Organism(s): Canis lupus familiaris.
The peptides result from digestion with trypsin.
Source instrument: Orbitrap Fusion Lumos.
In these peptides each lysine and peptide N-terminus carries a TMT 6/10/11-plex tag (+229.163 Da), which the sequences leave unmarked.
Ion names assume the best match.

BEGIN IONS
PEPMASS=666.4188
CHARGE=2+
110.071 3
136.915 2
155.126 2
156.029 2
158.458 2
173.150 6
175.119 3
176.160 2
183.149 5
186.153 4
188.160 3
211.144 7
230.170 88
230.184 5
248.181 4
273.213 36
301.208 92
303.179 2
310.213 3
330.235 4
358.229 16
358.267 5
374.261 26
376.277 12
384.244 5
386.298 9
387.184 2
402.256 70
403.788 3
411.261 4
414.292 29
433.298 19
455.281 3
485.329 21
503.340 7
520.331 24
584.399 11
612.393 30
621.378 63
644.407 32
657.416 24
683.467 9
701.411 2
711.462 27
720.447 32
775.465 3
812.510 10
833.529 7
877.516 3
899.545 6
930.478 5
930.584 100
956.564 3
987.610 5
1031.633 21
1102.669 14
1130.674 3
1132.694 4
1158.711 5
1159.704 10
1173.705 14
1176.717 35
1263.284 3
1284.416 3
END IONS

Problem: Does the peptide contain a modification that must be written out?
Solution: No, nothing to report.

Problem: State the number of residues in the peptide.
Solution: Number of residues: 9.

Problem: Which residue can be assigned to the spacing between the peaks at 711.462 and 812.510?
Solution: Taking the difference yields 101.048, in agreement with threonine (T), residue mass 101.048.

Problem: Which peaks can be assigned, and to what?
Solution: {"y1 +K": 376.277, "y2 +G": 433.298, "y3 +S": 520.331, "y4 +T": 621.378, "y5 +V": 720.447, "y6 +L": 833.529, "y7 +P": 930.584, "y8 +T": 1031.633, "b1 +A": 301.208, "b2 +T": 402.256, "b4 +PL": 612.393, "b5 +V": 711.462, "b6 +T": 812.510, "b7 +S": 899.545, "b8 +G": 956.564, "y1-H2O": 358.267, "b2-H2O": 384.244, "a1": 273.213, "a2": 374.261, "a4": 584.399, "a5": 683.467, "parent-H2O++": 657.416, "internal PL-CO": 183.149, "internal PL": 211.144, "internal PLV": 310.213, "internal TPLV": 411.261, "whole tag": 230.170}

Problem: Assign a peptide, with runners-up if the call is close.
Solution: ATPLVTSGK
Confidence in the match: almost certain

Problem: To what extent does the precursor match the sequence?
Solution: Since the calculated m/z is 666.4186, the error works out to +0.3 ppm.